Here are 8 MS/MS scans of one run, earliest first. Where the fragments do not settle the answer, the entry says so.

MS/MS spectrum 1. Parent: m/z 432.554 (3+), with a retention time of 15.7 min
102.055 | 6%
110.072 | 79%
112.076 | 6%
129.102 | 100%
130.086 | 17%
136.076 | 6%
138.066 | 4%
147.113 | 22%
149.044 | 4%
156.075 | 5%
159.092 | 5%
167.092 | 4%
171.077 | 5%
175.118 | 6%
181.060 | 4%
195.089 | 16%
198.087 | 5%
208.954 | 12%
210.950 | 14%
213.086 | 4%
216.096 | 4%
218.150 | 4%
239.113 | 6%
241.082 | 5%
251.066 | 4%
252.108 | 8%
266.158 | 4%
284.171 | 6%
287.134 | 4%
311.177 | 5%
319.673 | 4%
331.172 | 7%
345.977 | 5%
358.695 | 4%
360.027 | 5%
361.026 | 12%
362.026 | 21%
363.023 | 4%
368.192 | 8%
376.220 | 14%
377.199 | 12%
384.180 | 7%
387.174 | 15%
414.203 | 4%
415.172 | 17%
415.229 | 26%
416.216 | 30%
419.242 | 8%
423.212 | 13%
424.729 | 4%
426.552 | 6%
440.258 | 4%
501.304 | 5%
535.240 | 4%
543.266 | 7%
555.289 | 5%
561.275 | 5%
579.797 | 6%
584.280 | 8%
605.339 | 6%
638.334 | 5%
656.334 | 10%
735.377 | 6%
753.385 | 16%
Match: HGGYKPTDK[Formyl]HK
Confidence: 0.90
Could also be: none
Mods: formylation on K9
Formula: C57H86N18O17
Share of listed intensity explained: 54%
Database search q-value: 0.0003
Fragment matches:
- y1-18, 129.102
- immonium H, 110.072
- y1, 147.113
- y1-17, 130.086
- b4, 415.172
- b2, 195.089
- y6, 753.385
- a4, 387.174
- y6^2+, 377.199
- y5, 656.334
- b3, 252.108
- y6-18^2+, 368.192
- b5, 543.266
- immonium Y, 136.076
- y6-18, 735.377
- y10^2+, 579.797
- p-18^3+, 426.552
- y2, 284.171
- y4, 555.289
- y3, 440.258
- a2, 167.092
- y2-18, 266.158

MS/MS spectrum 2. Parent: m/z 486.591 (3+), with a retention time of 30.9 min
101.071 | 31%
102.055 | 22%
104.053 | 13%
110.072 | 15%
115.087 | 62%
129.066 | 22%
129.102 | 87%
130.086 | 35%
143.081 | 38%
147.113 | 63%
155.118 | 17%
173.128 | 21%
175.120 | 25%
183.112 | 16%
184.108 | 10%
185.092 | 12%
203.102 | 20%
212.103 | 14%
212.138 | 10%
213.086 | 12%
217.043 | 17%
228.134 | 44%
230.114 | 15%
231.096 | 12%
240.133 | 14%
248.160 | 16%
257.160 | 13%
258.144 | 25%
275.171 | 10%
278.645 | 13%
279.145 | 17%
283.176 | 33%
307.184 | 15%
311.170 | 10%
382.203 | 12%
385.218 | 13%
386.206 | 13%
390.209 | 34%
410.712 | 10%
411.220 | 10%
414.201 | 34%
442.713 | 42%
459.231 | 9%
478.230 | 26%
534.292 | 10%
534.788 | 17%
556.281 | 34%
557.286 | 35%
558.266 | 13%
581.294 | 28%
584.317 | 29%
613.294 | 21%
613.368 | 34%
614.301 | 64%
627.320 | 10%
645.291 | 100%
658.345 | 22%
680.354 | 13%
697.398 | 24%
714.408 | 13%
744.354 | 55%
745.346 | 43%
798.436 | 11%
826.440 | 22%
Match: AATEQDKTPLQQK
Confidence: 0.85
Could also be: something unlisted, probability 0.15
Mods: none
Formula: C61H104N18O23
Share of listed intensity explained: 40%
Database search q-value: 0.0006
Fragment matches:
- y1-18, 129.102
- y1, 147.113
- a2, 115.087
- b7, 744.354
- b2, 143.081
- y1-17, 130.086
- y5, 613.368
- b8-18^2+, 414.201
- immonium Q, 101.071
- y2-17, 258.144
- y6-17, 697.398
- y11^2+, 658.345
- immonium E, 102.055
- y9-17^2+, 534.788
- y5^2+, 307.184
- y2-18, 257.160
- y3-17, 386.206
- y3-18, 385.218
- y6, 714.408
- y9-18^2+, 534.292
- y2, 275.171

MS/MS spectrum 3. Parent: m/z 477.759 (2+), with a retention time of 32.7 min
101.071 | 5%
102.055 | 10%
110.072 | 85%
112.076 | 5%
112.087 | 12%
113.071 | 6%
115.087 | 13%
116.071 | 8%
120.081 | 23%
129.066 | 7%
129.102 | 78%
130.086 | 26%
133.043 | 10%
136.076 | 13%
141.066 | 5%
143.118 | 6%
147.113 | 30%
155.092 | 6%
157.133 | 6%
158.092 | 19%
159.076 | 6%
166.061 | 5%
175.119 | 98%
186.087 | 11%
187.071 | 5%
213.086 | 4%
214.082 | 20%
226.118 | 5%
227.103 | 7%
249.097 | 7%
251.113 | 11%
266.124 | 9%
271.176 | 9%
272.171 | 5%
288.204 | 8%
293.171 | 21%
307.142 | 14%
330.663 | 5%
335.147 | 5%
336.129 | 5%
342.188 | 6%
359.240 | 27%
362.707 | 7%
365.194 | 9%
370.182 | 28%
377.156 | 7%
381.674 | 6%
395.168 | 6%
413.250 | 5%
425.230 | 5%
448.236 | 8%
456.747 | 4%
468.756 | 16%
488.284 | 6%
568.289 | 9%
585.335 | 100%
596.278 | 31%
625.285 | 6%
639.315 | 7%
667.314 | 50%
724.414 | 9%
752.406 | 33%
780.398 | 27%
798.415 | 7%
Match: [Formyl]-GQRPEAIR
Confidence: 0.85
Could also be: something unlisted, probability 0.15
Mods: formylation on the N-terminus
Formula: C39H67N15O13
Share of listed intensity explained: 53%
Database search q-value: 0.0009
Fragment matches:
- y5, 585.335
- y1, 175.119
- b6, 667.314
- a7, 752.406
- b5, 596.278
- b3, 370.182
- y3, 359.240
- b7, 780.398
- y5^2+, 293.171
- b2, 214.082
- y1-17, 158.092
- p-18^2+, 468.756
- immonium R-17, 112.087
- a2, 186.087
- immonium E, 102.055
- y6-17, 724.414
- y2-17, 271.176
- y2, 288.204
- int. PE, 227.103
- y6-17^2+, 362.707
- y4, 488.284
- a3, 342.188
- immonium Q, 101.071

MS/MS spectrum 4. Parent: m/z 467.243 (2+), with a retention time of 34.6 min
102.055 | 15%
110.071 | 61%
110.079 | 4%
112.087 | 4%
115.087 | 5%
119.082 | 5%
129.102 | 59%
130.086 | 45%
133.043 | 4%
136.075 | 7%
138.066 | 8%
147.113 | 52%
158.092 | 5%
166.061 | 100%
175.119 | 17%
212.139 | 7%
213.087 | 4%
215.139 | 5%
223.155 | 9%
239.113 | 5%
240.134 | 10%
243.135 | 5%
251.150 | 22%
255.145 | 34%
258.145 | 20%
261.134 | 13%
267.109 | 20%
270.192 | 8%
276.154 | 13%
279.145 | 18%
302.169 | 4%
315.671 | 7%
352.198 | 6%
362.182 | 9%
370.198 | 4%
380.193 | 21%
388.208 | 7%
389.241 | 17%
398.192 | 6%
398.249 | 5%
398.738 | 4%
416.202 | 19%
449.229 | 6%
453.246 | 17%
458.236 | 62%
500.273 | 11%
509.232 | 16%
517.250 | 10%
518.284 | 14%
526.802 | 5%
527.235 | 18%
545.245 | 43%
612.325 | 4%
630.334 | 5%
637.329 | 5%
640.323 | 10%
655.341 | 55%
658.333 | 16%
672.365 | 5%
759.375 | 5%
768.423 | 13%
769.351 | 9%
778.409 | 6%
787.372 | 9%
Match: [Formyl]-HIHELEK
Confidence: 0.90
Could also be: none
Mods: formylation on the N-terminus
Formula: C41H64N12O13
Share of listed intensity explained: 80%
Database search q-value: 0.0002
Fragment matches:
- b1, 166.061
- p-18^2+, 458.236
- immonium H, 110.071
- y1-18, 129.102
- y5, 655.341
- y1, 147.113
- y1-17, 130.086
- b4, 545.245
- a2, 251.150
- int. IHE, 380.193
- int. HE, 267.109
- y2-18, 258.145
- b3, 416.202
- b4-18, 527.235
- b2, 279.145
- y3, 389.241
- int. HELE, 509.232
- b5, 658.333
- immonium E, 102.055
- y4, 518.284
- b2-18, 261.134
- y2, 276.154
- y6, 768.423
- y4-18, 500.273
- a4, 517.250
- b5-18, 640.323
- b6, 787.372
- int. IHE-18, 362.182
- a1, 138.066
- a3, 388.208
- b3-18, 398.192
- y5-18, 637.329
- a6, 759.375
- int. HE-28, 239.113
- a5, 630.334
- int. EL-28, 215.139
- int. EL, 243.135

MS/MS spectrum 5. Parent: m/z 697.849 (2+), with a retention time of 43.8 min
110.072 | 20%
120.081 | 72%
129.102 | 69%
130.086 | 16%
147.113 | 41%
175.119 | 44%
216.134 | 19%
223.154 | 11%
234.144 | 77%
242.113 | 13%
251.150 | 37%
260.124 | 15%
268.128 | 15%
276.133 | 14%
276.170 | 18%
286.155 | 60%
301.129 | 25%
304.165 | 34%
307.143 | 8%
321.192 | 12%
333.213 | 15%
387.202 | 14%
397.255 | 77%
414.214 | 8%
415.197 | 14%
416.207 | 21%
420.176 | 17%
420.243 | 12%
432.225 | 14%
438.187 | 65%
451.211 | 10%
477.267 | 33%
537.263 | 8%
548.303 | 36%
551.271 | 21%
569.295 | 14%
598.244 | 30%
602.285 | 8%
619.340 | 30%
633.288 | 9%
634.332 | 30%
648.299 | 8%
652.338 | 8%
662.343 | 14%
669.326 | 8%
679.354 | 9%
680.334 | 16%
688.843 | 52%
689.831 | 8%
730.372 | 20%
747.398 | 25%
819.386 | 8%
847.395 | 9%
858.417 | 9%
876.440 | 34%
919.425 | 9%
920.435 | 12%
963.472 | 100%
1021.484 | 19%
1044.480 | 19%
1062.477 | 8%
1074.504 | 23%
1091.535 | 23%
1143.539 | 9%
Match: [Formyl]-KFQSEQAAGSVSK
Confidence: 0.85
Could also be: something unlisted, probability 0.15
Mods: formylation on the N-terminus
Formula: C59H95N17O22
Share of listed intensity explained: 59%
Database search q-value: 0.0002
Fragment matches:
- y10, 963.472
- y2, 234.144
- immonium F, 120.081
- a1, 129.102
- b2-18, 286.155
- p-18^2+, 688.843
- y1, 147.113
- y6, 548.303
- y9, 876.440
- b2, 304.165
- y5, 477.267
- y7, 619.340
- y8, 747.398
- y11-17, 1074.504
- y11, 1091.535
- y8-17, 730.372
- b10-18, 1044.480
- y2-18, 216.134
- a2, 276.170
- y1-17, 130.086
- y3, 333.213
- b3-17, 415.197
- b3, 432.225
- int. FQ, 276.133
- y4, 420.243
- b11-18, 1143.539
- b7, 847.395
- b5, 648.299
- b3-18, 414.214
- b10, 1062.477
- y11-18^2+, 537.263

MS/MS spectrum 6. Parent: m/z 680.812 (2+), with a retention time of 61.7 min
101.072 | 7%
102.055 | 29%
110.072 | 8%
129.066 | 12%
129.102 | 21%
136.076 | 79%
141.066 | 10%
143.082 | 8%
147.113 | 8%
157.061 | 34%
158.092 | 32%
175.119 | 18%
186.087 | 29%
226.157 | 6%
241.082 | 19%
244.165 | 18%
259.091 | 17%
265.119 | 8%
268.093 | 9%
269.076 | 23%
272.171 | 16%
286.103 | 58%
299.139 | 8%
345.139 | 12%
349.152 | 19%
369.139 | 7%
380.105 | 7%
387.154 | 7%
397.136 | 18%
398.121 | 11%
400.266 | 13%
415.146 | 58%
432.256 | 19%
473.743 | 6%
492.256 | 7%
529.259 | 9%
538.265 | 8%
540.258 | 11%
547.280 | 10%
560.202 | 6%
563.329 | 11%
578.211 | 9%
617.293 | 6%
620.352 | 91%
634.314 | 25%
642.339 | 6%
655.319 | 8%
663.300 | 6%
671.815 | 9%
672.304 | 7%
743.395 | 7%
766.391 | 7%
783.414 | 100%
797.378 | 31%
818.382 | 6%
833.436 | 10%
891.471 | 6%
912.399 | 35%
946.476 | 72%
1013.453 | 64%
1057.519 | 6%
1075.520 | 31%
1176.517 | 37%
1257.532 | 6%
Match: [Formyl]-QEEYYGYRPK
Confidence: 0.65
Could also be: something unlisted, probability 0.35
Fragment matches:
- y6, 783.414
- y5, 620.352
- immonium Y, 136.076
- y7, 946.476
- b2, 286.103
- b3, 415.146
- b1, 157.061
- y8, 1075.520
- immonium E, 102.055
- b2-17, 269.076
- y1-18, 129.102
- int. EE-18, 241.082
- b3-18, 397.136
- y2, 244.165
- int. EE, 259.091
- y3, 400.266
- a1, 129.066
- y4, 563.329
- b3-17, 398.121
- int. YGYR, 540.258
- b2-18, 268.093
- b4, 578.211
- y8-18^2+, 529.259
- y1, 147.113
- y8^2+, 538.265
- p-17^2+, 672.304
- immonium Q, 101.072
- a3, 387.154
- y6-17, 766.391
- y7^2+, 473.743
- y2-18, 226.157
- b4-18, 560.202
- y8-18, 1057.519

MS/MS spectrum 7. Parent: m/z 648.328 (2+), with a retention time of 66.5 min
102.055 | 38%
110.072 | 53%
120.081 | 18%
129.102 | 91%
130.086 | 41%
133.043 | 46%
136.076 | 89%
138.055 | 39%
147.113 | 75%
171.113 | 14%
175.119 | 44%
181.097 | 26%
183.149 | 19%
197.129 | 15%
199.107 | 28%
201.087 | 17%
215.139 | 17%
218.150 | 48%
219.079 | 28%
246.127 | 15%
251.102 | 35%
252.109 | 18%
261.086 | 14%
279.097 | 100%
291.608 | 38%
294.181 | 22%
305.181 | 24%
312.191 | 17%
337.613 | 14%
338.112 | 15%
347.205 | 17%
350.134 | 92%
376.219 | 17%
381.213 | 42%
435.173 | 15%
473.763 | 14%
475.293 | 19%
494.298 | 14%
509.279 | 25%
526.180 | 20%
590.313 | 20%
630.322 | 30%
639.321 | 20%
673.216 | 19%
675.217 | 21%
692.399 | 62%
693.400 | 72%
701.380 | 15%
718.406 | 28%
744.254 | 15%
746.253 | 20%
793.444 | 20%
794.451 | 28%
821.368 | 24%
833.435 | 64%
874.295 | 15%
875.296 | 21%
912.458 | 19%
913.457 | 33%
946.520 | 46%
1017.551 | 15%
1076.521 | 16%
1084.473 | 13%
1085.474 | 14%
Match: [Formyl]-SYALDKDVASAK
Confidence: 0.80
Could also be: S[Formyl]YALDKDVASAK, probability 0.10
Fragment matches for the first candidate:
- b2, 279.097
- b3, 350.134
- y1-18, 129.102
- immonium Y, 136.076
- y1, 147.113
- y8, 833.435
- y2, 218.150
- y9, 946.520
- y1-17, 130.086
- a2, 251.102
- y7, 718.406
- y10^2+, 509.279
- b7, 821.368
- y3, 305.181
- y6, 590.313
- p-18^2+, 639.321
- y4, 376.219
- y7-17, 701.380
- y10, 1017.551
- y9^2+, 473.763
- int. VA, 171.113
- b2-18, 261.086

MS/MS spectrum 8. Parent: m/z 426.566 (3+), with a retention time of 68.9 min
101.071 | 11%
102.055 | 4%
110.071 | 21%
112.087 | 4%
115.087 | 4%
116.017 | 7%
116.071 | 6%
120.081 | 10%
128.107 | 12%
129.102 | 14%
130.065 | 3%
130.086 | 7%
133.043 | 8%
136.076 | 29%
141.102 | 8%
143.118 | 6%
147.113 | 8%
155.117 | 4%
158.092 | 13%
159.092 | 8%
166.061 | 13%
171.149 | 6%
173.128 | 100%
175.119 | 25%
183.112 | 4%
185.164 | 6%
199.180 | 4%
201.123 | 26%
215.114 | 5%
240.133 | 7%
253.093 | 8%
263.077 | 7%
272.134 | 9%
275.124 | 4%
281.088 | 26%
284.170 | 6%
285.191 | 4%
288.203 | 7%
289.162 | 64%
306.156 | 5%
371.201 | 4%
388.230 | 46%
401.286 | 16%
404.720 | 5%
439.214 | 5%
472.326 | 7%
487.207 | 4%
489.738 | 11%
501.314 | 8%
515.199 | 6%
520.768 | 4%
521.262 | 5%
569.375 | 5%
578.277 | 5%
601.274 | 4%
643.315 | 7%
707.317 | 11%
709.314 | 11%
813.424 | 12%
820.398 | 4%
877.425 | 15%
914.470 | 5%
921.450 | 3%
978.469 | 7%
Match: [Formyl]-VSHIEDPALIR
Confidence: 0.20
Could also be: VS[Formyl]HIEDPALIR, probability 0.10; something unlisted, probability 0.70
Fragment matches for the first candidate:
- y1, 175.119
- immonium H, 110.071
- y3, 401.286
- y1-17, 158.092
- b6, 709.314
- y4, 472.326
- y2, 288.203
- y5, 569.375
- immonium R-17, 112.087
- immonium E, 102.055
- y5^2+, 285.191

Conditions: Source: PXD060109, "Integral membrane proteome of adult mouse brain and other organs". Sample from Mus musculus. Recorded for this sample: genotype: wild type; material: skeletal muscle; extract: integral membrane fraction (carbonate-extracted); time: adult. Enzymatic digestion was performed using trypsin.